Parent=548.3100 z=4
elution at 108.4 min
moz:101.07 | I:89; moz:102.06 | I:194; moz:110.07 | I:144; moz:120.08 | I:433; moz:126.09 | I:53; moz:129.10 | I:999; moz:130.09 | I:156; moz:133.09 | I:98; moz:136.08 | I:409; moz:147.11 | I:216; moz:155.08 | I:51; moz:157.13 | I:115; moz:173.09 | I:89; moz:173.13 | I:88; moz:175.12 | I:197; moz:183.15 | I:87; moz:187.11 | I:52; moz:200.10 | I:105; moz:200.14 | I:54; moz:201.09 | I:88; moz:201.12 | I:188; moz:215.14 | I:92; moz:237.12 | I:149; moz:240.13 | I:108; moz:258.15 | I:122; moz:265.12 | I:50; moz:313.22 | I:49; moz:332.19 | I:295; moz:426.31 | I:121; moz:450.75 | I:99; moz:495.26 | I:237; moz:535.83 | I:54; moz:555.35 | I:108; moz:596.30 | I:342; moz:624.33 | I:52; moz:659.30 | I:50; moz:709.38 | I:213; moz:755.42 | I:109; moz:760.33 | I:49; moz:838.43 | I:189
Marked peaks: Imm-Q at 101.07; Imm-E at 102.06; y1-H2O at 129.10; y1-NH3 at 130.09; Imm-Y at 136.08; y1 at 147.11; int EA-CO at 173.09; int AQ at 200.10; b2 at 200.14; int EA at 201.09; int IT at 215.14; int TY-CO at 237.12; y2-NH3 at 258.15; int TY at 265.12; b3 at 313.22; y3 at 332.19; b4 at 426.31; y4 at 495.26; b5 at 555.35; y5 at 596.30; y6 at 709.38; y7 at 838.43
Best hit: KALIEAEKVAQVAEITYGQK via the M+1 peak (90%)
Elemental formula: C98H165N25O31 | Calculated monoisotopic mass: 2188.2103 Da | Bond coverage: 10 of 19 | Organism: Homo sapiens | Neutral mass: 2189.211 Da (M+1 peak) | Order taken from the database: K1-A2, A6-A13, G18-Q19

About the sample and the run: The sample was taken from Homo sapiens. Sample details: material: primary fibroblasts; treatment: untreated control; extract: nuclear protein fraction; method: LC-MS/MS Q Exactive, data-dependent, label-free. Protease: trypsin. Fragmentation was carried out by HCD.